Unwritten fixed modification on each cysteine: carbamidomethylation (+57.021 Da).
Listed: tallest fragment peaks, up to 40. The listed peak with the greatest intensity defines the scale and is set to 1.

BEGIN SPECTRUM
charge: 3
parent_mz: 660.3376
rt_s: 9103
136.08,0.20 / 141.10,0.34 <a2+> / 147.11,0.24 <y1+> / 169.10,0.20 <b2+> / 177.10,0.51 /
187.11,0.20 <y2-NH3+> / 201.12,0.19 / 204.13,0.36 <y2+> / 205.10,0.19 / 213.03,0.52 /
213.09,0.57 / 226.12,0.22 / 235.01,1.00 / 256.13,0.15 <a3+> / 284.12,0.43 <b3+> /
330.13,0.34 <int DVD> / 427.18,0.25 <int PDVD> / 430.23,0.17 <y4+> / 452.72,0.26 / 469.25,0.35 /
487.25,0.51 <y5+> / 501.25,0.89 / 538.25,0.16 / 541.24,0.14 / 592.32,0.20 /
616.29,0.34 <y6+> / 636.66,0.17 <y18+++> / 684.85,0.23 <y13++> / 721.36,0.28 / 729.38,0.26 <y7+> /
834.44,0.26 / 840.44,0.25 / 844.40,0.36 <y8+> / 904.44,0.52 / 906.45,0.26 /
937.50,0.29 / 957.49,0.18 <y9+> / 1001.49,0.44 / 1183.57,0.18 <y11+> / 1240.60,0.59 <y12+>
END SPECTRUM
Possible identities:
1. APDVDIKGPEIDIEGPEGK - 99%
Mods: none; Elemental formula: C86H139N21O32; Precursor error: +0.7 ppm; Backbone bonds with an ion: 14 of 18; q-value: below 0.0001; Protein: AHNAK nucleoprotein (ahnak, F1QZ50); Organism: Danio rerio; Neutral mass: 1977.991 Da; Order not shown by the fragments: V4-I6, P9-E10, P16-E17

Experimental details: The sample material stems from Danio rerio. The sample: material: whole brain homogenate. The sample was digested using trypsin. The instrument in this experiment was Q Exactive.